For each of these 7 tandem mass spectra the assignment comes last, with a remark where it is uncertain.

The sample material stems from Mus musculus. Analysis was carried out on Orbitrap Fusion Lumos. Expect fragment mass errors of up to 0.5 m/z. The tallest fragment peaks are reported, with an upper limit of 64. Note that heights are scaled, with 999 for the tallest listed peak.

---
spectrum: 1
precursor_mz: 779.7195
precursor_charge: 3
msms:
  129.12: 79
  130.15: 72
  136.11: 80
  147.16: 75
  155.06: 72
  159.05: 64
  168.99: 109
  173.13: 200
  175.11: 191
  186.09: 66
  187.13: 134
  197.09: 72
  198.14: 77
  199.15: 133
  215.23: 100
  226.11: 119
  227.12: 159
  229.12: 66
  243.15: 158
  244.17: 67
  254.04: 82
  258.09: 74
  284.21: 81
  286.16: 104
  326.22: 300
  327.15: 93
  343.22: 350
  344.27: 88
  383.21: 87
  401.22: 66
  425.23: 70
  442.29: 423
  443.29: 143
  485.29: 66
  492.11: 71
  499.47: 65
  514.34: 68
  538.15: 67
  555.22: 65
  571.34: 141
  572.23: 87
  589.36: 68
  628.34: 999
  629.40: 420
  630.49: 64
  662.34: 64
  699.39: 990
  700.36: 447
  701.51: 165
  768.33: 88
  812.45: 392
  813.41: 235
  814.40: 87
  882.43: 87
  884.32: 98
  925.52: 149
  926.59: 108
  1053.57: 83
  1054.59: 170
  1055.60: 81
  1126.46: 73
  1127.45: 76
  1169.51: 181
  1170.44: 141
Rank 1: no reliable match

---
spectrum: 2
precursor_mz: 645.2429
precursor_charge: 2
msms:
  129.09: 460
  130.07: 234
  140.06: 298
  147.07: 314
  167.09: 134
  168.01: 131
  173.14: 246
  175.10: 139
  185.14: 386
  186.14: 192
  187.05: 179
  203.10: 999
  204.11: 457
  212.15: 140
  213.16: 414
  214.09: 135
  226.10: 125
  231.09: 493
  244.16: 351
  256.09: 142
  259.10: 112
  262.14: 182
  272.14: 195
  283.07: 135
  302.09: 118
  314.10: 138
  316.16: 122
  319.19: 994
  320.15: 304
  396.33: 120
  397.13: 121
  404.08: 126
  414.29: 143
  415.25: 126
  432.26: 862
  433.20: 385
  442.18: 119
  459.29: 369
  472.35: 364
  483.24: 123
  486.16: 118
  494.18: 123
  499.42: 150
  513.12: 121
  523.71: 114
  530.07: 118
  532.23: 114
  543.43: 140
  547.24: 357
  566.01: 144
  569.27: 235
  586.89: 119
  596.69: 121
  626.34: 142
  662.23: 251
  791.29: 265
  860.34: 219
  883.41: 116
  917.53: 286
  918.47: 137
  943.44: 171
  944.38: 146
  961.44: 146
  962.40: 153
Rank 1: TETS(+79.97)EDDLGDK
Certainty: more likely than not, 65%
Not ruled out: TET(+79.97)SEDDLGDK - less likely, 30%
Localization is not certain.
Taxon: Mus musculus
Fragment annotation (top candidate): 147.07 -> y1, 262.14 -> y2, 319.19 -> y3, 432.26 -> y4, 547.24 -> y5, 662.23 -> y6, 791.29 -> y7, 396.33 -> y7++, 231.09 -> b2, 129.09 -> y1-H2O, 302.09 -> y3-NH3, 860.34 -> y8-H3PO4, 961.44 -> y9-H3PO4, 213.16 -> b2-H2O, 314.10 -> b3-H2O, 203.10 -> a2

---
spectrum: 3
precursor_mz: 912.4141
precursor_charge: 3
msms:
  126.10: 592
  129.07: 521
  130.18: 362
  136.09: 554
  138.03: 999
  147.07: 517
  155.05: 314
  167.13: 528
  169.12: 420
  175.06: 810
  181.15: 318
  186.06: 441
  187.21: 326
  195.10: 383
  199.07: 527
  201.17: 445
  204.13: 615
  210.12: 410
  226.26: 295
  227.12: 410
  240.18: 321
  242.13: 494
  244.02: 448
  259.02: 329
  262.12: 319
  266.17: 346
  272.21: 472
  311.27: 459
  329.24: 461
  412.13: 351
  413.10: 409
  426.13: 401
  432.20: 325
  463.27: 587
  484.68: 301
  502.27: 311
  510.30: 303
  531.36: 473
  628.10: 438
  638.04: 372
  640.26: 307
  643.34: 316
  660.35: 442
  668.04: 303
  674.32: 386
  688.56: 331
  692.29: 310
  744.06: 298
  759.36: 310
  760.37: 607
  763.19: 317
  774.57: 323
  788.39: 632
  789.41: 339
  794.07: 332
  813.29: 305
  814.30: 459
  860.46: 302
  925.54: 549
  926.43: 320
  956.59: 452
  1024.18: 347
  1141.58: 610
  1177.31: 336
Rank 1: LQSATSHES(+79.97)MLTDLSEHQEVASVR
Certainty: less likely, 25%
Not ruled out: LQSATSHESMLT(+79.97)DLSEHQEVASVR - less likely, 25%; LQSATS(+79.97)HESMLTDLSEHQEVASVR - less likely, 25%; LQSAT(+79.97)SHESMLTDLSEHQEVASVR - less likely, 15%
Localization is not certain.
Taxon: Mus musculus
Fragment annotation (top candidate): 175.06 -> y1, 432.20 -> y4, 531.36 -> y5, 660.35 -> y6, 788.39 -> y7, 925.54 -> y8, 1141.58 -> y10, 242.13 -> b2, 329.24 -> b3, 692.29 -> b13-H3PO4++, 789.41 -> y7 M+1, 926.43 -> y8 M+1

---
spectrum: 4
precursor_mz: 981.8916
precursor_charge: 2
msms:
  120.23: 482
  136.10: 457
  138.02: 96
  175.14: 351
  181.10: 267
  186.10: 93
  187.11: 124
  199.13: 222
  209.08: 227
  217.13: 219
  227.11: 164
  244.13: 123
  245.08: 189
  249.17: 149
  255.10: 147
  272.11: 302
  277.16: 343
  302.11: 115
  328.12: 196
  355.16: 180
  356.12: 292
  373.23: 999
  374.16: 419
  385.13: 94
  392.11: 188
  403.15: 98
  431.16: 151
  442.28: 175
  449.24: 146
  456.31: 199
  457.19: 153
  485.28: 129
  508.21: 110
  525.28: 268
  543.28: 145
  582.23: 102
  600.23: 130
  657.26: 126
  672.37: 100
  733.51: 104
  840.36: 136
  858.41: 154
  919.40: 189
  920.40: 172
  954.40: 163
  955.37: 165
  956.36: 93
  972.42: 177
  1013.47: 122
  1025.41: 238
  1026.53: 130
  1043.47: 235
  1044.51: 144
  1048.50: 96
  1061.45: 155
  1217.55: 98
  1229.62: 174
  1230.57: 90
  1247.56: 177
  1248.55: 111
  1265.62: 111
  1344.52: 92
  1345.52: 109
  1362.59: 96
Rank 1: EPFEDGFANGEEST(+79.97)PTR
Certainty: highly likely, 85%
Not ruled out: EPFEDGFANGEES(+79.97)TPTR - less likely, 15%
Localization is not certain.
Mods: phosphorylation on T14 | Calculated mass: 1961.7680 Da | Error: +0.3 ppm | Taxon: Mus musculus
Fragment annotation (top candidate): 175.14 -> y1, 373.23 -> y3, 1345.52 -> y12, 227.11 -> b2, 355.16 -> y3-H2O, 456.31 -> y4-H3PO4, 543.28 -> y5-H3PO4, 672.37 -> y6-H3PO4, 858.41 -> y8-H3PO4, 972.42 -> y9-H3PO4, 1043.47 -> y10-H3PO4, 1247.56 -> y12-H3PO4, 1362.59 -> y13-H3PO4, 209.08 -> b2-H2O, 485.28 -> b4-H2O, 600.23 -> b5-H2O, 657.26 -> b6-H2O, 199.13 -> a2, 356.12 -> b3-H2O or y3-NH3, 120.23 -> imm(F), 1044.51 -> y10-H3PO4 M+1, 1248.55 -> y12-H3PO4 M+1

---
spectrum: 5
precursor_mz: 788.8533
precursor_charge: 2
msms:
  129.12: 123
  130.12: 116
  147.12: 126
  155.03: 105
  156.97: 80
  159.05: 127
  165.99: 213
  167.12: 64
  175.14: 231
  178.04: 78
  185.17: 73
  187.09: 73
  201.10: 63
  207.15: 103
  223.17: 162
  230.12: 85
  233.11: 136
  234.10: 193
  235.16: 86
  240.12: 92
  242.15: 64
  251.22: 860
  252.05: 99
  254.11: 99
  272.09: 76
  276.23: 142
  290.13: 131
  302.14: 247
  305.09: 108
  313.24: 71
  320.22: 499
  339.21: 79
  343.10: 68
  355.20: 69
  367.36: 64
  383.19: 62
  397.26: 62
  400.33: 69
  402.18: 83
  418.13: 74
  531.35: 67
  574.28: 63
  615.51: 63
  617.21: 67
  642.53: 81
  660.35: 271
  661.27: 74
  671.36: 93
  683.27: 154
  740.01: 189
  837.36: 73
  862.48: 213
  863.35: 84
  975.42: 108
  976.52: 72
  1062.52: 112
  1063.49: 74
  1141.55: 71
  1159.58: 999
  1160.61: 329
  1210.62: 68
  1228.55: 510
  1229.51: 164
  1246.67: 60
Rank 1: LHS(+79.97)PSLSDEENLR
Certainty: almost certain, 99%
Mods: phosphorylation on S3 | Calculated mass: 1575.6930 Da | Error: -0.6 ppm | Taxon: Mus musculus
Fragment annotation: 175.14 -> y1, 402.18 -> y3, 531.35 -> y4, 660.35 -> y5, 862.48 -> y7, 975.42 -> y8, 1062.52 -> y9, 1159.58 -> y10, 251.22 -> b2, 418.13 -> b3, 1141.55 -> y10-H2O, 1228.55 -> y11-H3PO4, 233.11 -> b2-H2O, 234.10 -> b2-NH3, 320.22 -> b3-H3PO4, 223.17 -> a2, 574.28 -> a5, 740.01 -> precursor-H3PO4++, 661.27 -> y5 M+1, 863.35 -> y7 M+1, 976.52 -> y8 M+1, 1063.49 -> y9 M+1, 1160.61 -> y10 M+1, 1229.51 -> y11-H3PO4 M+1

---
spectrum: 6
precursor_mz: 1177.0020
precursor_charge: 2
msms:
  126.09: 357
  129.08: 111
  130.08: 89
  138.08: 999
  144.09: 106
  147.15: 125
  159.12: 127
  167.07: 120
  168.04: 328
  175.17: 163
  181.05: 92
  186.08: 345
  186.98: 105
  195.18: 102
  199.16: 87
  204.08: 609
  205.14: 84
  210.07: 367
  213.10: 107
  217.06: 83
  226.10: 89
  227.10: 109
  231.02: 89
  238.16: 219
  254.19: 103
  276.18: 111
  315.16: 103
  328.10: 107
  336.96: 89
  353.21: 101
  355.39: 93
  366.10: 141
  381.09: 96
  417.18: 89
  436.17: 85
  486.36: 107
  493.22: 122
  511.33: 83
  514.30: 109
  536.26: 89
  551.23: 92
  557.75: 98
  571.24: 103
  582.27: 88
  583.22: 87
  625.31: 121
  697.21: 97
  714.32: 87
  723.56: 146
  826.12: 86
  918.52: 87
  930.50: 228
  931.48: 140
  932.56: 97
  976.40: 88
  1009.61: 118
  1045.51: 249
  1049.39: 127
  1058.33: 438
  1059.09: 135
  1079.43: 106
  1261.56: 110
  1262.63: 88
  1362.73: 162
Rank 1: GTPPWS(+79.97)DGLTTDDSERPQEGK
Certainty: highly likely, 85%
Not ruled out: GT(+79.97)PPWSDGLTTDDSERPQEGK - less likely, 10%; GTPPWSDGLT(+79.97)TDDSERPQEGK - less likely, 5%
Localization is not certain.
Mods: phosphorylation on S6 | Calculated mass: 2351.9907 Da | Error: -0.5 ppm | Taxon: Mus musculus
Fragment annotation (top candidate): 147.15 -> y1, 204.08 -> y2, 714.32 -> y6, 930.50 -> y8, 1045.51 -> y9, 1261.56 -> y11, 1362.73 -> y12, 353.21 -> b4, 129.08 -> y1-H2O, 186.08 -> y2-H2O, 315.16 -> y3-H2O, 238.16 -> b3-H2O, 511.33 -> a5, 931.48 -> y8 M+1, 1262.63 -> y11 M+1

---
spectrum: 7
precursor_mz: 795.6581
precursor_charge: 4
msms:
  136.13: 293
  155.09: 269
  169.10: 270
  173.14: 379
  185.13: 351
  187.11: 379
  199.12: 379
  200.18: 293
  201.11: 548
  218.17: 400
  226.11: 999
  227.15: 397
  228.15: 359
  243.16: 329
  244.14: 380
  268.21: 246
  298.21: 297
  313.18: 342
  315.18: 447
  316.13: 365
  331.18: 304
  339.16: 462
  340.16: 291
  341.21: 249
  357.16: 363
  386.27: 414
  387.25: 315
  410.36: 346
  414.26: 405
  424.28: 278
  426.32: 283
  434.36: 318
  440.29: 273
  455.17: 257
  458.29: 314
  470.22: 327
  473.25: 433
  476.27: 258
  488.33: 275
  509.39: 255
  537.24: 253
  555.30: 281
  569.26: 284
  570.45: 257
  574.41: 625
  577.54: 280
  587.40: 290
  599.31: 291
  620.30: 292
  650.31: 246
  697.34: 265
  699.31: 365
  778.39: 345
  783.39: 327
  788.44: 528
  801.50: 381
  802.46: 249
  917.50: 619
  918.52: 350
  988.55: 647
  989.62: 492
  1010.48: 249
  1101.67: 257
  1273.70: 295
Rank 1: not identified